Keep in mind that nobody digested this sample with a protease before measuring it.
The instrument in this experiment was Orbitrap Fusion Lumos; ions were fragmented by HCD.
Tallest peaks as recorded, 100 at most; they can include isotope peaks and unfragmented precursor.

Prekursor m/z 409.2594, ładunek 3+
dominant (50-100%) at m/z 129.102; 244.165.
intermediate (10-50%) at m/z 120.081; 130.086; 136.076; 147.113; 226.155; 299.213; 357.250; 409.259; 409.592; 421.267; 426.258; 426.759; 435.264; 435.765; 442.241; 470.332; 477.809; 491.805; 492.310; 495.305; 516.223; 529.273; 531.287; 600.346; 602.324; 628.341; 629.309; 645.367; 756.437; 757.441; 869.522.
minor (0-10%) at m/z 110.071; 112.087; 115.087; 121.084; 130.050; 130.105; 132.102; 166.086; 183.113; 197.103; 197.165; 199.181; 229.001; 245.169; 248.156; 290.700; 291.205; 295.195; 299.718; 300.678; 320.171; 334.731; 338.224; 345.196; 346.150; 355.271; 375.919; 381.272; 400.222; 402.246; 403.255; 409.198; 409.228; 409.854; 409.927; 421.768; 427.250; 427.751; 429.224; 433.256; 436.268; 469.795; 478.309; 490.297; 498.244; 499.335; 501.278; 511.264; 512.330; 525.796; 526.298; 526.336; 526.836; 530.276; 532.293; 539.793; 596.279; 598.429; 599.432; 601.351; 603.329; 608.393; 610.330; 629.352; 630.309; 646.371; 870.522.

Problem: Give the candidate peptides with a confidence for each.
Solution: GRVESVKILPK
Match confidence: near certain

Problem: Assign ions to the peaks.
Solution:
- immonium R-NH3, 112.09
- y1-H2O, 129.10
- y1-NH3, 130.09
- y1-H2O isotope, 130.11
- y1, 147.11
- b2-NH3, 197.10
- y2-H2O, 226.16
- y2, 244.17
- y2 isotope, 245.17
- y5-NH3²⁺, 291.21
- internal-KIL, 355.27
- y3, 357.25
- parent-H2O³⁺, 403.26
- parent³⁺, 409.26
- parent³⁺ isotope, 409.59
- parent³⁺ 2nd isotope, 409.93
- b8-H2O²⁺, 426.26
- b8-H2O²⁺ isotope, 426.76
- b8²⁺, 435.26
- b8²⁺ isotope, 435.77
- b8²⁺ 2nd isotope, 436.27
- b4, 442.24
- y4, 470.33
- b9²⁺, 491.81
- b9²⁺ isotope, 492.31
- a5, 501.28
- b5-H2O, 511.26
- b5, 529.27
- b5 isotope, 530.28
- y5, 598.43
- y5 isotope, 599.43
- a6, 600.35
- a6 isotope, 601.35
- b6-H2O, 610.33
- b6, 628.34
- b7, 756.44
- b7 isotope, 757.44
- b8, 869.52
- b8 isotope, 870.52
Likely also present: KRLNLAENRL/3 at m/z 409.58, with y1 132.10, y3 402.25, b4 512.33, y4 531.29, y5 602.32